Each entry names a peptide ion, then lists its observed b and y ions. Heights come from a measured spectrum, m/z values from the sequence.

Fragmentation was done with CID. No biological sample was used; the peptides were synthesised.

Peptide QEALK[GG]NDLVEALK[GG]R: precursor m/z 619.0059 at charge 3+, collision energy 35
175.119: 2% (y1); 258.108: 1% (b2); 265.674: 2% (y3²⁺); 301.193: 3% (y4²⁺); 329.146: 2% (b3); 342.687: 2% (b5²⁺); 365.714: 9% (y5²⁺); 415.248: 18% (y6²⁺)
417.257: 37% (y2); 442.230: 5% (b4); 457.222: 1% (b7²⁺); 471.790: 10% (y7²⁺); 513.764: 6% (b8²⁺); 529.304: 6% (y8²⁺); 530.341: 40% (y3); 563.299: 8% (b9²⁺)
586.325: 21% (y9²⁺); 601.378: 58% (y4); 627.820: 1% (b10²⁺); 663.338: 6% (b11²⁺); 684.367: 12% (b5); 707.394: 32% (y10²⁺); 719.880: 3% (b12²⁺); 730.421: 100% (y5)
763.936: 10% (y11²⁺); 798.410: 3% (b6); 799.455: 10% (y12²⁺); 829.489: 33% (y6); 840.949: 4% (b13²⁺); 863.976: 3% (y13²⁺); 942.573: 2% (y7); 1026.521: 2% (b8)
1125.590: 1% (b9)

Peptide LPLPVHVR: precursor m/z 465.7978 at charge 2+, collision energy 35
175.119: 2% (y1); 211.144: 23% (b2); 255.661: 2% (y4²⁺); 274.187: 2% (y2); 304.187: 16% (y5²⁺); 324.228: 15% (b3); 360.729: 28% (y6²⁺); 409.256: 51% (y7²⁺)
411.246: 5% (y3); 421.281: 1% (b4); 510.315: 4% (y4); 520.349: 1% (b5); 607.367: 100% (y5); 657.408: 1% (b6); 720.452: 22% (y6); 756.477: 2% (b7)
817.504: 5% (y7)

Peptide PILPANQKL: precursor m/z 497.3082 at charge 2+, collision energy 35
211.144: 47% (b2); 260.197: 2% (y2); 324.228: 47% (b3); 388.255: 1% (y3); 392.240: 9% (y7²⁺); 421.281: 2% (b4); 431.761: 8% (b8²⁺); 573.336: 2% (y5)
606.361: 2% (b6); 670.388: 100% (y6); 734.420: 6% (b7); 783.472: 55% (y7); 862.515: 3% (b8); 896.556: 2% (y8)

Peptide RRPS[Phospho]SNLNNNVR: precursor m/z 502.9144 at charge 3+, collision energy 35
157.108: 13% (b2²⁺); 175.119: 25% (y1); 194.619: 6% (y3²⁺); 251.640: 4% (y4²⁺); 274.187: 9% (y2); 289.134: 9% (b4²⁺); 313.210: 32% (b2); 332.650: 9% (b5²⁺)
365.204: 2% (y6²⁺); 388.230: 15% (y3); 389.671: 77% (b6²⁺); 410.262: 34% (b3); 422.225: 17% (y7²⁺); 446.213: 100% (b7²⁺); 465.741: 27% (y8²⁺); 502.273: 2% (y4)
549.240: 14% (y9²⁺); 560.256: 13% (b9²⁺); 597.767: 36% (y10²⁺); 616.316: 85% (y5); 617.278: 60% (b10²⁺); 664.293: 8% (b5); 666.812: 39% (b11²⁺); 675.817: 34% (y11²⁺)
729.400: 36% (y6); 778.336: 4% (b6); 843.443: 9% (y7); 891.420: 3% (b7); 930.475: 16% (y8); 1005.463: 1% (b8); 1097.474: 2% (y9); 1194.526: 2% (y10)

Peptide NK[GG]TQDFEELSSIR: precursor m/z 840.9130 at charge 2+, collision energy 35
288.203: 4% (y2); 357.188: 44% (b2); 375.235: 19% (y3); 424.698: 1% (b6²⁺); 458.236: 14% (b3); 462.267: 39% (y4); 553.741: 2% (b8²⁺); 575.351: 28% (y5)
586.294: 5% (b4); 653.799: 2% (b10²⁺); 662.823: 2% (y11²⁺); 697.315: 4% (b11²⁺); 701.321: 17% (b5); 704.394: 30% (y6); 753.857: 3% (b12²⁺); 783.892: 73% (y12²⁺)
833.436: 16% (y7); 977.432: 10% (b7); 980.505: 41% (y8); 1095.532: 39% (y9); 1106.475: 10% (b8); 1219.559: 19% (b9); 1223.590: 39% (y10); 1306.591: 21% (b10)
1324.638: 100% (y11); 1393.623: 3% (b11); 1506.707: 8% (b12)

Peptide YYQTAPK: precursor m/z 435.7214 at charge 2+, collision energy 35
244.166: 15% (y2); 315.203: 6% (y3); 327.134: 32% (b2); 416.250: 24% (y4); 455.193: 6% (b3); 544.309: 100% (y5); 627.277: 6% (b5); 707.372: 15% (y6)